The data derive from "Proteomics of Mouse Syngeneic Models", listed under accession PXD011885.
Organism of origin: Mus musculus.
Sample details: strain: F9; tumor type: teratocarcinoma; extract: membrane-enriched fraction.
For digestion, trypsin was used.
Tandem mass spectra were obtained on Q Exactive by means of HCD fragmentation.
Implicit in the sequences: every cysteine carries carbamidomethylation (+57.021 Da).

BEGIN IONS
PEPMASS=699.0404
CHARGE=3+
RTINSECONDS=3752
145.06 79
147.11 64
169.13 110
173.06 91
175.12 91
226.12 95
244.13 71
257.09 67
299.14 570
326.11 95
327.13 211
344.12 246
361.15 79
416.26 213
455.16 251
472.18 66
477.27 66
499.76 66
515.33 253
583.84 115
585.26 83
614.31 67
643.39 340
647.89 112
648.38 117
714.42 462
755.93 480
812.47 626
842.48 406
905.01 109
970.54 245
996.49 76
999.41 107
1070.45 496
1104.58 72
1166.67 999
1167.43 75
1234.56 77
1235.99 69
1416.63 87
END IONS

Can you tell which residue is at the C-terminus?
It is arginine (R).

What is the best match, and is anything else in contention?
#1 DGNGQITDKPVQQAQVQIR (confidence 99%)

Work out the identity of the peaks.
1166.67 is y_10 | 812.47 is y_14^2 | 755.93 is y_13^2 | 714.42 is y_6 | 842.48 is y_7 | 643.39 is y_5 | 515.33 is y_4 | 455.16 is b_5-NH3 | 344.12 is b_4 | 970.54 is y_8 | 416.26 is y_3 | 583.84 is y_10^2 | 647.89 is y_11^2 | 905.01 is y_16^2 | 326.11 is b_4-H2O | 175.12 is y_1 | 173.06 is b_2 | 585.26 is b_6 | 145.06 is a_2 | 244.13 is int. DK | 472.18 is b_5 | 477.27 is y_8-NH3^2

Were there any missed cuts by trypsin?
Zero missed sites.

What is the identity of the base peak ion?
The identity of the m/z 1166.67 peak is y_10: the last 10 residues (PVQQAQVQIR), charge 1+.

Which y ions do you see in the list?
y1, y3, y4, y5, y6, y7, y8, y10, y11, y13, y14 and y16.

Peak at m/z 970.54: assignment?
Peak m/z 970.54 -> y_8: the last 8 residues (QQAQVQIR), charge 1+.